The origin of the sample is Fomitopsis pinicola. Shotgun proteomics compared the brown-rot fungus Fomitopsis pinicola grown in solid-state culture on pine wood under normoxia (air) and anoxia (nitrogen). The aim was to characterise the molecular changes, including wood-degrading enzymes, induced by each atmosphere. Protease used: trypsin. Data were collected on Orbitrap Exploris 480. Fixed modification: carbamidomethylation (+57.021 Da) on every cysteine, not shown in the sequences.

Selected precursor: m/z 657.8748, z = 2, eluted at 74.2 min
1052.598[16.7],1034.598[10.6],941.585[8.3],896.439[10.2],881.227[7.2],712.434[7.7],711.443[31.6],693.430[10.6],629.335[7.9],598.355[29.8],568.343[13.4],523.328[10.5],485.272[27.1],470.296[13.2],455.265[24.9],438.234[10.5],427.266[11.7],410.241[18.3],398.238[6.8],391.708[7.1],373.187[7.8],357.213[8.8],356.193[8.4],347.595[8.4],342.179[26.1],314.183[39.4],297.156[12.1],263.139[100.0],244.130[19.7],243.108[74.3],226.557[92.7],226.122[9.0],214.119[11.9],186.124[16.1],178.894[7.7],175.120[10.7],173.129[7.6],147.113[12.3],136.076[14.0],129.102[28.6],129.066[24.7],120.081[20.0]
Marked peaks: y2 = 263.139 | b2 = 129.066 | b3 = 243.108 | b4 = 342.179 | b5 = 455.265 | b6 = 568.343 | b10 = 1052.598 | y3-H2O = 373.187 | b5-NH3 = 438.234 | b10-H2O = 1034.598 | a4 = 314.183 | a5 = 427.266 | internal LDK = 357.213 | internal ANVL = 398.238 | internal LLDK = 470.296 | internal LDKQ = 485.272 | immonium F = 120.081
What it could be:
- GANVLLLDKQPF (confident)
PTMs: none
Theoretical neutral mass: 1313.7343 Da
Error: +0.5 ppm
Explained intensity: 52%
Cleavages seen: 6 of 11
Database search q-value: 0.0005
From protein: fumarate reductase (NADH) (FOMPIDRAFT_1025451, S8FCR1)